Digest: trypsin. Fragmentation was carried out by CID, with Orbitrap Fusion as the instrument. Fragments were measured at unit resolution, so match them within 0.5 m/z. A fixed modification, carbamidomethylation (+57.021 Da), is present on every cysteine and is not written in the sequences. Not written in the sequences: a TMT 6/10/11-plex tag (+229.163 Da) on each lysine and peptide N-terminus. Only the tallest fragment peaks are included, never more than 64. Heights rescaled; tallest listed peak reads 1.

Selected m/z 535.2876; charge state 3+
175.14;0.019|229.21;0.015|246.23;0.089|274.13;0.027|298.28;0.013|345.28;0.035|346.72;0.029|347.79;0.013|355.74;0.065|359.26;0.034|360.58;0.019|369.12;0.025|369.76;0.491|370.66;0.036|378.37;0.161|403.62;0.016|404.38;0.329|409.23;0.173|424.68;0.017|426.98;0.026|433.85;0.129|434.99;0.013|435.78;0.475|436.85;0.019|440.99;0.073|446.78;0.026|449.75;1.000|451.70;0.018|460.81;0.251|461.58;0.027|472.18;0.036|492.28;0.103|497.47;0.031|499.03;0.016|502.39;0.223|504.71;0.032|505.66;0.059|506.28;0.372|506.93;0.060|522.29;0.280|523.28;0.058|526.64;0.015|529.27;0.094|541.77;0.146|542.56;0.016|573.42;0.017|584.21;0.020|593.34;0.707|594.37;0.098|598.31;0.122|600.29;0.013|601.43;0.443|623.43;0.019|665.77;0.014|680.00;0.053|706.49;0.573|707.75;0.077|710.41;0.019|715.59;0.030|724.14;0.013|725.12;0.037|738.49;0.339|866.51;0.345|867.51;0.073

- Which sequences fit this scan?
  EIEHCLALYAR
Posterior probability: 0.99

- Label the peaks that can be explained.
  y2 at 246.23, y3 at 409.23, y4 at 522.29, y5 at 593.34, y6 at 706.49, y7 at 866.51, y7^2 at 433.85, y8^2 at 502.39, y9^3 at 378.37, b1 at 359.26, b3 at 601.43, b4 at 738.49, b4^2 at 369.76, b5^2 at 449.75, b6^2 at 506.28, b7^2 at 541.77, b8^2 at 598.31, b9^2 at 680.00, b10^2 at 715.59, prec-18^3 at 529.27, y4+i at 523.28, y5+i at 594.37, y7+i at 867.51

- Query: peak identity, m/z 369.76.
  Peak at m/z 369.76, assigned b4^2: the first 4 residues (EIEH), charge 2+.